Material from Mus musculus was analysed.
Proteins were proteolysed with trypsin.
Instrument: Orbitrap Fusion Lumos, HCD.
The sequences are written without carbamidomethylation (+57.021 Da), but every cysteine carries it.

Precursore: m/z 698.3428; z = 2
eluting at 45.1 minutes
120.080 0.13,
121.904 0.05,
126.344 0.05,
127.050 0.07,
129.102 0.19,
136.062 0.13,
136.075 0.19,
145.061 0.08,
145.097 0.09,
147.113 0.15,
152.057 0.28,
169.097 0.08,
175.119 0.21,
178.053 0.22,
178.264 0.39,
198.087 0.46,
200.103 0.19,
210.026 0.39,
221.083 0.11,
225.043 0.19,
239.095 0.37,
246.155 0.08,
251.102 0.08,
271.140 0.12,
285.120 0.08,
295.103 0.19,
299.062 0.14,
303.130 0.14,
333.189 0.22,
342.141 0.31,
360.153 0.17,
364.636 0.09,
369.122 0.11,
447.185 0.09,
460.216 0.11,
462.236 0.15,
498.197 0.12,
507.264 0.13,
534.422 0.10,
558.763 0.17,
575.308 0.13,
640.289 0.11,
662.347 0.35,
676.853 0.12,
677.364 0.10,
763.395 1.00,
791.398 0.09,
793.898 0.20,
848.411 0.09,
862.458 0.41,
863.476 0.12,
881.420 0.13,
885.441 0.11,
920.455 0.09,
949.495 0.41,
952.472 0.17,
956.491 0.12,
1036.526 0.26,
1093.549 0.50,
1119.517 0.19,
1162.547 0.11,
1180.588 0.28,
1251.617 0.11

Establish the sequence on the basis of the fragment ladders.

The 2+ precursor ion, m/z 698.3428, has neutral mass 1394.671 Da.

Reading the y ions from the C-terminus, with water plus a proton (19.018) as the start:
y1 175.119: +156.101 = R
y3 333.189: +158.070 = a gap consistent with A + S, or G + T
y4 462.236: +129.047 = E
y6 662.347: +200.111 = a gap consistent with L/I + S, or T + V
y7 763.395: +101.048 = T
y8 862.458: +99.063 = V
y9 949.495: +87.037 = S
y10 1036.526: +87.031 = S
y11 1093.549: +57.023 = G
y12 1180.588: +87.039 = S
y13 1251.617: +71.029 = A
Taking the last y ion from MH+ leaves 144.06 = a gap consistent with G + S

b ions read from the N-terminal end; the starting point is a proton (1.007):
b ion 145.061: +144.054 = a gap consistent with G + S
b ion 303.130: +158.069 = a gap consistent with A + S, or G + T
b ion 360.153: +57.023 = G
b ion 447.185: +87.032 = S

These singly charged ions give only part of the sequence: [gap 144.054]ASGSSVT[gap 200.111]E[gap 158.070]R.

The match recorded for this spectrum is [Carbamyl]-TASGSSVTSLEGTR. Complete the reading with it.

[Carbamyl]-T weighs 144.053, for the gap of 144.054.
SL weighs 200.116, for the gap of 200.111.
GT weighs 158.069, for the gap of 158.070.
Peptide mass: 1394.664 Da (calculated).

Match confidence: high
Fragment assignments:
b1: 145.06
y1: 175.12
b2-18: 198.09
b3-18: 285.12
b3: 303.13
y3: 333.19
b4-18: 342.14
b4: 360.15
b5: 447.19
y4: 462.24
y6: 662.35
y7: 763.40
y8: 862.46
y9: 949.50
y10: 1036.53
y11: 1093.55
y12: 1180.59
y13: 1251.62